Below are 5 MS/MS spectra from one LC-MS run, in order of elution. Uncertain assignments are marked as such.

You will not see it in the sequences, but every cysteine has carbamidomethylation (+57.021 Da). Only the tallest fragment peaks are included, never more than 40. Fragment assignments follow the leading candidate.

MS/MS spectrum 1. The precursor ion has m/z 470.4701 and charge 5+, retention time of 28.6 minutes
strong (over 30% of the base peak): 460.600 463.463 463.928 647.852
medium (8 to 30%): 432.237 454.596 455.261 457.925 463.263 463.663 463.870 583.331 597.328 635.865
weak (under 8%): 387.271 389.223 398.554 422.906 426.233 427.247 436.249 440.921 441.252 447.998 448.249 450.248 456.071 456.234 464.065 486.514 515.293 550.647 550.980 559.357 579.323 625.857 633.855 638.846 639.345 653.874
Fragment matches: no ion series assigned
Peptide call: no confident match
Measured neutral mass: 2347.314 Da

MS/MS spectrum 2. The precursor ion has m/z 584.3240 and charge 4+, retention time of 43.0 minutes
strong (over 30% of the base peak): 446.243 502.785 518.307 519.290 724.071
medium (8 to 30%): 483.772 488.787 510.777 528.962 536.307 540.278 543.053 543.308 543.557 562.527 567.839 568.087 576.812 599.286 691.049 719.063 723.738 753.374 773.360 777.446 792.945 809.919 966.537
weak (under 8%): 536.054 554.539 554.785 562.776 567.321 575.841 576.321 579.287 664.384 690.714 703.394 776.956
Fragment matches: no ion series assigned
Peptide call: not identified
Measured neutral mass: 2333.267 Da

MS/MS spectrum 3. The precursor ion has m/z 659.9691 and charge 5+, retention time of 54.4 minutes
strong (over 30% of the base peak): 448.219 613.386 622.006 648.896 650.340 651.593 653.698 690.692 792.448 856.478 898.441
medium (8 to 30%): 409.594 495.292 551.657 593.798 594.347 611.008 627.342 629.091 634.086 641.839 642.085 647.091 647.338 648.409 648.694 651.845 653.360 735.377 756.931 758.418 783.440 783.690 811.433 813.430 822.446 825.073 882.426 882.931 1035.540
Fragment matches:
- y14++, 758.418
- y15++ +Q, 822.446
- y20++, 1035.540
- y20+++, 690.692
- b11++, 613.386
- y15-H2O++, 813.430
Peptide call: HRLKAGRPIPVPGSGQQVTQLGHVKDLSTAF isolated at M+1 (60%)
Measured neutral mass: 3294.809 Da (M+1 peak)

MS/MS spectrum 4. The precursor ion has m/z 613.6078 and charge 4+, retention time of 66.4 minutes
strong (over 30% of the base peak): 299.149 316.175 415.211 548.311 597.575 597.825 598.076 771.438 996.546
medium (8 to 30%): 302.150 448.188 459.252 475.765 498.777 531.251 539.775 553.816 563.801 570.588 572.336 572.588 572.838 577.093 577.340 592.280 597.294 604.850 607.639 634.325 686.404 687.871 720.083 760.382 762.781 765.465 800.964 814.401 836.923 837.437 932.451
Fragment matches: no ion series assigned
Peptide call: unidentified
Measured neutral mass: 2450.402 Da

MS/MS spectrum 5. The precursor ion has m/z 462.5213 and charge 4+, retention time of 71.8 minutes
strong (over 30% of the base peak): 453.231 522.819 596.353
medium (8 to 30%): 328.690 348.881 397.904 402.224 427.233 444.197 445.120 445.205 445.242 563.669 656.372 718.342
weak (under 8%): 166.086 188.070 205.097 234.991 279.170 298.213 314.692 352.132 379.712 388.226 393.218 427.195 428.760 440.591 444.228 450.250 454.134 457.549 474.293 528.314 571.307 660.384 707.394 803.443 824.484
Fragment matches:
- y8++, 474.293
- y9++ +P, 522.819
- y9+++, 348.881
- y10++ +F, 596.353
- y10+++, 397.904
- y11++ +Q, 660.384
- y11+++, 440.591
- y15+++, 563.669
- b6, 528.314
- b7 +Q, 656.372
- b7++, 328.690
- b8 +F, 803.443
- b8++, 402.224
- b8-H2O++, 393.218
Peptide call: SAKAGLQFPVGRIARYL (90%)
Monoisotopic mass: 1846.0577 Da; Intensity explained: 55%; Measured neutral mass: 1846.056 Da

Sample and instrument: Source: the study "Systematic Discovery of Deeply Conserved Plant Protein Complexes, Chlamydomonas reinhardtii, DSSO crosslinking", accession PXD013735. Sample source (organism): Chlamydomonas reinhardtii. Co-fractionation and crosslinking mass spectrometry to discover conserved protein complexes in Chlamydomonas reinhardtii. A native cell extract was separated by size exclusion chromatography. Each fraction was crosslinked with DSSO and digested with trypsin or chymotrypsin, and each digest was run twice. Recorded for this sample: run type: fraction series; strain: UTEX 90; material: whole-cell native extract; treatment: DSSO crosslinking (0.5 mM, 1 hour); extract: size exclusion chromatography fraction of native extract; fraction: SEC fraction 16. The peptides result from digestion with chymotrypsin. Data were collected with CID fragmentation on Orbitrap Fusion Lumos.